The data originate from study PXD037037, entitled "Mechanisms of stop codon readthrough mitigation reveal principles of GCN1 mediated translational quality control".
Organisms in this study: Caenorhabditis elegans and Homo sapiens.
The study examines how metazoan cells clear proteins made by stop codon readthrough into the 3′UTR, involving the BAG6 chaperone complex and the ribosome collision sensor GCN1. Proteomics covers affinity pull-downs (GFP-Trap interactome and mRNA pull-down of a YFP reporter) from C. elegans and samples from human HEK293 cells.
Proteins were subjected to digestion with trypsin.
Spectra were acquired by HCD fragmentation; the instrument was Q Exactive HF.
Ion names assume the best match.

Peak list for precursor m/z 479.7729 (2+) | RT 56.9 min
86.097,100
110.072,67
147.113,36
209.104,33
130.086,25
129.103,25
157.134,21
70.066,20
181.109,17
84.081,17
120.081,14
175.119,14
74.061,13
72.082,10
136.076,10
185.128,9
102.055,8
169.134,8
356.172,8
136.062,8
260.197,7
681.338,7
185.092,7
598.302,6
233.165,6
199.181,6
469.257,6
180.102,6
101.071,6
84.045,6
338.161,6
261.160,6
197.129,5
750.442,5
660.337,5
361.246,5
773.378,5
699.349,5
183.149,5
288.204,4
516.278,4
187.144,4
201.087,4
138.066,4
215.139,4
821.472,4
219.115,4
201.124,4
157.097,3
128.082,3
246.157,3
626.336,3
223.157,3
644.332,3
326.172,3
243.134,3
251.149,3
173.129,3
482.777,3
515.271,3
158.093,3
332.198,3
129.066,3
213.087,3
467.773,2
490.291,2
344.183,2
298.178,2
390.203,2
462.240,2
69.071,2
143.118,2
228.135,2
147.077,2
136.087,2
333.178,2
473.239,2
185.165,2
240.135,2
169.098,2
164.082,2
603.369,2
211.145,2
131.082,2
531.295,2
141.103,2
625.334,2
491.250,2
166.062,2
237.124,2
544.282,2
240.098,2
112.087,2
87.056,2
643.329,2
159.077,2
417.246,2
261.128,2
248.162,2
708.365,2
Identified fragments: [(147.113, "y1 +K"), (260.197, "y2 +I"), (361.246, "y3 +T"), (490.291, "y4 +E"), (603.369, "y5 +L"), (750.442, "y6 +F"), (821.472, "y7 +A"), (209.104, "b2 +HA"), (356.172, "b3 +F"), (469.257, "b4 +L"), (598.302, "b5 +E"), (699.349, "b6 +T"), (129.103, "y1-H2O"), (130.086, "y1-NH3"), (338.161, "b3-H2O"), (681.338, "b6-H2O"), (181.109, "a2"), (187.144, "int TI-CO"), (197.129, "int TI-H2O"), (215.139, "int TI"), (219.115, "int AF"), (233.165, "int FL-CO"), (243.134, "int LE"), (261.160, "int FL"), (326.172, "int LET-H2O"), (332.198, "int AFL"), (344.183, "int LET"), (390.203, "int FLE"), (491.250, "int FLET"), (74.061, "immonium T"), (84.045, "immonium E-H2O"), (84.081, "immonium K-NH3"), (86.097, "immonium L/I"), (102.055, "immonium E"), (110.072, "immonium H"), (120.081, "immonium F")]
Rank 1: HAFLETIK
Confidence: very strong
Next best: none close
Monoisotopic mass: 957.5284 Da | Error: +3.0 ppm | Explained intensity: 64% | Bonds covered: 7 of 7 | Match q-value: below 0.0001 | Taxon: Caenorhabditis elegans | Precursor neutral mass: 957.531 Da | Order not shown by the fragments: none